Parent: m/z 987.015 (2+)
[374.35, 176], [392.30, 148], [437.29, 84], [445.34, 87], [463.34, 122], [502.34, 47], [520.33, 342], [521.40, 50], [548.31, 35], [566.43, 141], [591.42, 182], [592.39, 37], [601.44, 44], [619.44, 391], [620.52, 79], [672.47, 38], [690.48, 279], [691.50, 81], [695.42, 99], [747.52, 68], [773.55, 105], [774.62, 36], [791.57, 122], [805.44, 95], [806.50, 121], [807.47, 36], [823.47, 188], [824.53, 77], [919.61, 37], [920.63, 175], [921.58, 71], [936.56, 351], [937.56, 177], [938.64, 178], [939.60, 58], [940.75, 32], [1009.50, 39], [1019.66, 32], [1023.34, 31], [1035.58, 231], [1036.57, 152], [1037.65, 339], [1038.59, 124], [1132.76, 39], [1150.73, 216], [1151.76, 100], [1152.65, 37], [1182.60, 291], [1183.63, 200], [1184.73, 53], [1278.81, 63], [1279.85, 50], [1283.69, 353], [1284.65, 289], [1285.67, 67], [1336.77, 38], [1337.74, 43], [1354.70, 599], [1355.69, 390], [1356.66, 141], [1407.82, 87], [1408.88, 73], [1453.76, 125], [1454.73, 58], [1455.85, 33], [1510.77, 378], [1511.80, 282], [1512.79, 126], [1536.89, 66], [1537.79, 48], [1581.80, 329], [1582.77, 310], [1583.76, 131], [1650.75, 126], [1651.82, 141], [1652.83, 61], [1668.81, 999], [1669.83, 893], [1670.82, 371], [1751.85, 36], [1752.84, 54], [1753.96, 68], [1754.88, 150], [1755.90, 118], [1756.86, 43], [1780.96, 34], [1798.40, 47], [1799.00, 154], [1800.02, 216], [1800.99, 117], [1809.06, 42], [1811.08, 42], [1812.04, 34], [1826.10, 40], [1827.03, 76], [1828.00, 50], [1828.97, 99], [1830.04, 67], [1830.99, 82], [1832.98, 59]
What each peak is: [(437.29, "y3+ +FDR"), (566.43, "y4+ +E"), (695.42, "y5+ +E"), (823.47, "y6+ +Q"), (936.56, "y7+ +I"), (1035.58, "y8+ +V"), (1182.60, "y9+ +F"), (1283.69, "y10+ +T"), (1354.70, "y11+ +A"), (1453.76, "y12+ +V"), (1510.77, "y13+ +G"), (1581.80, "y14+ +A"), (392.30, "b1+ +(itraq8)-S"), (463.34, "b2+ +A"), (520.33, "b3+ +G"), (619.44, "b4+ +V"), (690.48, "b5+ +A"), (938.64, "b7+ +TF"), (1037.65, "b8+ +V"), (1150.73, "b9+ +I"), (1278.81, "b10+ +Q"), (1407.82, "b11+ +E"), (1536.89, "b12+ +E"), (1799.00, "b14+ +FD"), (548.31, "y4-H2O+"), (805.44, "y6-H2O+"), (1336.77, "y11-H2O+"), (1337.74, "y11-NH3+"), (445.34, "b2-H2O+"), (502.34, "b3-H2O+"), (601.44, "b4-H2O+"), (672.47, "b5-H2O+"), (773.55, "b6-H2O+"), (920.63, "b7-H2O+"), (1019.66, "b8-H2O+"), (1132.76, "b9-H2O+"), (1780.96, "b14-H2O+"), (591.42, "a4+"), (791.57, "b6+ or y14++"), (521.40, "b3+ 13C"), (620.52, "b4+ 13C"), (691.50, "b5+ 13C"), (774.62, "b6-H2O+ 13C"), (824.53, "y6+ 13C"), (937.56, "y7+ 13C"), (939.60, "b7+ 13C"), (1036.57, "y8+ 13C"), (1038.59, "b8+ 13C"), (1151.76, "b9+ 13C"), (1183.63, "y9+ 13C"), (1279.85, "b10+ 13C"), (1284.65, "y10+ 13C"), (1355.69, "y11+ 13C"), (1408.88, "b11+ 13C"), (1454.73, "y12+ 13C"), (1511.80, "y13+ 13C"), (1537.79, "b12+ 13C"), (1582.77, "y14+ 13C")]
Top hit: (itraq8)-SAGVATFVIQEEFDR
Confidence: tentative
Other candidates: (itraq8)-SAGVATFVLQEEFDR, tentative
The sequence fits with Ile and with Leu.
Neutral mass: 1972.015 Da

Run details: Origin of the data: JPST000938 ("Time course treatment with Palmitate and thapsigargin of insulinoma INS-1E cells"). The sample was sourced from Rattus rattus. Experimental condition: material: INS-1E insulinoma cells; strain: INS-1E. Proteins were proteolysed with trypsin. The instrument in this experiment was LTQ Orbitrap Velos; ions were fragmented by CID. Fragments were measured at unit resolution, so match them within 0.5 m/z.